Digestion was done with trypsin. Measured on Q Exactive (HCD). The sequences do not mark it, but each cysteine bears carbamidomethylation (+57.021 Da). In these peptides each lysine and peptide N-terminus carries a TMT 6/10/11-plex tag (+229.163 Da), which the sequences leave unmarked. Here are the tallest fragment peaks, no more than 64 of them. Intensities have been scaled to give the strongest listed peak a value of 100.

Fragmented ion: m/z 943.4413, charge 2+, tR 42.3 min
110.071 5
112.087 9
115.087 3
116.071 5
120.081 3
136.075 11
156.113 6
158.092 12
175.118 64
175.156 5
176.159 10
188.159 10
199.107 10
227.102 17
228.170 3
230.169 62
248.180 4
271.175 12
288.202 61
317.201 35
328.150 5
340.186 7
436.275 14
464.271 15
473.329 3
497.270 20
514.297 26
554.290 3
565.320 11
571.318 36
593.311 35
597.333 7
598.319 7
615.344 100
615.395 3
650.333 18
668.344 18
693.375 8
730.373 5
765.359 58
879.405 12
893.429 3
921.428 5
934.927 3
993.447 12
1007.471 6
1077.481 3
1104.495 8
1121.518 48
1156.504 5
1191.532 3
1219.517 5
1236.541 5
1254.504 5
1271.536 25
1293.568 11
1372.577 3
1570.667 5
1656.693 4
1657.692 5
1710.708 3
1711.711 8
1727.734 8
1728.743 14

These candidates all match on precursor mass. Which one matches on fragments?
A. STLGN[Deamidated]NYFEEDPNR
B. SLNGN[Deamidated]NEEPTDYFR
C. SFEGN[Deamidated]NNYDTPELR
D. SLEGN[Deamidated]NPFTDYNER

SFEGN[Deamidated]NNYDTPELR, candidate C.

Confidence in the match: 99%
Identified fragments: 175.118 [y1], 288.202 [y2], 514.297 [y4], 615.344 [y5], 730.373 [y6], 893.429 [y7], 1007.471 [y8], 1121.518 [y9], 1236.541 [y10], 1293.568 [y11], 317.201 [b1], 464.271 [b2], 593.311 [b3], 650.333 [b4], 765.359 [b5], 879.405 [b6], 993.447 [b7], 1156.504 [b8], 1271.536 [b9], 1372.577 [b10], 158.092 [y1-NH3], 271.175 [y2-NH3], 497.270 [y4-NH3], 597.333 [y5-H2O], 598.319 [y5-NH3], 1104.495 [y9-NH3], 1219.517 [y10-NH3], 1254.504 [b9-NH3], 436.275 [a2], 565.320 [a3], 934.927 [p-NH3++], 199.107 [internal-TP], 227.102 [internal-PE], 328.150 [internal-TPE], 340.186 [internal-PEL], 112.087 [immonium R-NH3], 120.081 [immonium F], 136.075 [immonium Y], 230.169 [tag ion]